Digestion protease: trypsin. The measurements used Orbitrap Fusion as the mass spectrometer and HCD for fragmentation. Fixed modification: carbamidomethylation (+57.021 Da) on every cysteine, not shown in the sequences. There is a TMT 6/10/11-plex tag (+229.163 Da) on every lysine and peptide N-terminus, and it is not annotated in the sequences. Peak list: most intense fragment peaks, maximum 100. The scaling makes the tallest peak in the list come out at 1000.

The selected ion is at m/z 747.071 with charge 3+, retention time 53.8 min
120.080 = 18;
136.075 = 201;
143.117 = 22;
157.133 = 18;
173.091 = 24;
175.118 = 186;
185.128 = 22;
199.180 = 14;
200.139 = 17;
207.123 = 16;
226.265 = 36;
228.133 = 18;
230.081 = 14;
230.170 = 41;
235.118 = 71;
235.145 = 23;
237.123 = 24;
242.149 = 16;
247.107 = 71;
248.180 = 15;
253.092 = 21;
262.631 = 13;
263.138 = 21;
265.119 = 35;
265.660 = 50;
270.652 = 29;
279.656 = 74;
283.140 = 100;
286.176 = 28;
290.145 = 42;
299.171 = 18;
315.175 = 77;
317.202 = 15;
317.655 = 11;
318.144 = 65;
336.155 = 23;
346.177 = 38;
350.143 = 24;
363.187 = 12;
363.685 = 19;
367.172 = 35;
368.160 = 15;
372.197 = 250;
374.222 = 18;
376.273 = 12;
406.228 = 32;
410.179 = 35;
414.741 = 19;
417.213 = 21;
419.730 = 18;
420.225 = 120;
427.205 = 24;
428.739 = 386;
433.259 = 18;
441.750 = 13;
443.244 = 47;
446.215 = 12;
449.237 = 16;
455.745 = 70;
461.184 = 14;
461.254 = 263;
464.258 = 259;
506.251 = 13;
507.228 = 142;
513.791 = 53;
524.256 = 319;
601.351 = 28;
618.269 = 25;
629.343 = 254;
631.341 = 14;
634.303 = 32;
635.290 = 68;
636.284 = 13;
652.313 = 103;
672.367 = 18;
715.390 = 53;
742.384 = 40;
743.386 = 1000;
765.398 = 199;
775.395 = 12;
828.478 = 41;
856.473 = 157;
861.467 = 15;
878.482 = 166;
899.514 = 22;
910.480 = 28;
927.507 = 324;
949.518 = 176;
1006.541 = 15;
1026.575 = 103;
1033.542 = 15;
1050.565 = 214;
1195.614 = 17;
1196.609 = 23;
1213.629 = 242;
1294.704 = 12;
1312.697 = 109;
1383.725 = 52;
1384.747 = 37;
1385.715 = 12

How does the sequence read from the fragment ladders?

Neutral precursor mass: 2238.191 Da, from m/z 747.071 at charge 3+.

We read the y series from the C-terminus, starting from water plus a proton (19.018):
y1 175.118: +156.100 = R
y2 290.145: +115.027 = D
y3 427.205: +137.060 = H
y4 524.256: +97.051 = P
y5 652.313: +128.057 = Q
y6 765.398: +113.085 = L/I
y7 878.482: +113.084 = L/I
y8 949.518: +71.036 = A
y9 1050.565: +101.047 = T
y10 1213.629: +163.064 = Y
y11 1312.697: +99.068 = V
y12 1383.725: +71.028 = A
MH+ - last y ion: 855.47 = an open gap

b ladder as read from the N-terminus, with a proton (1.007) as the base:
b1 317.202: +316.195 = S with the terminal +229.16
b2 374.222: +57.020 = G
b3 461.254: +87.032 = S
b5 629.343: +168.089 = possibly A + P
b6 743.386: +114.043 = N
b7 856.473: +113.087 = L/I
b8 927.507: +71.034 = A
b9 1026.575: +99.068 = V

So far the sequence reads SGS<gap 168.089>NLAVYTALLQPHDR, with masses in place of the unread parts. I and L are not distinguished.

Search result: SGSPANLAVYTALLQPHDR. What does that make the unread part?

PA weighs 168.090, for the gap of 168.089.
Calculated mass 2238.196 Da; observed 2238.191 Da.

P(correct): 0.99
Peaks accounted for:
175.118  y1
290.145  y2
427.205  y3
524.256  y4
262.631  y4++
652.313  y5
765.398  y6
878.482  y7
949.518  y8
1050.565  y9
1213.629  y10
1312.697  y11
1383.725  y12
317.202  b1
374.222  b2
461.254  b3
629.343  b5
743.386  b6
856.473  b7
927.507  b8
1026.575  b9
410.179  y3-NH3
507.228  y4-NH3
634.303  y5-H2O
635.290  y5-NH3
317.655  y5-H2O++
318.144  y5-NH3++
1033.542  y9-NH3
1195.614  y10-H2O
1196.609  y10-NH3
443.244  b3-H2O
910.480  b8-NH3
433.259  a3
601.351  a5
715.390  a6
828.478  a7
899.514  a8
157.133  LA-CO internal
173.091  TA internal
185.128  LA internal
200.139  NL-CO internal
207.123  PH-CO internal
228.133  NL internal
235.118  PH internal
235.145  VY-CO internal
237.123  YT-CO internal
242.149  LQ internal
247.107  YT-H2O internal
253.092  HD internal
263.138  VY internal
265.119  YT internal
283.140  PAN internal
286.176  TAL internal
299.171  ANL internal
336.155  YTA internal
350.143  PHD internal
449.237  YTAL internal
136.075  imm(Y)
230.170  cleaved tag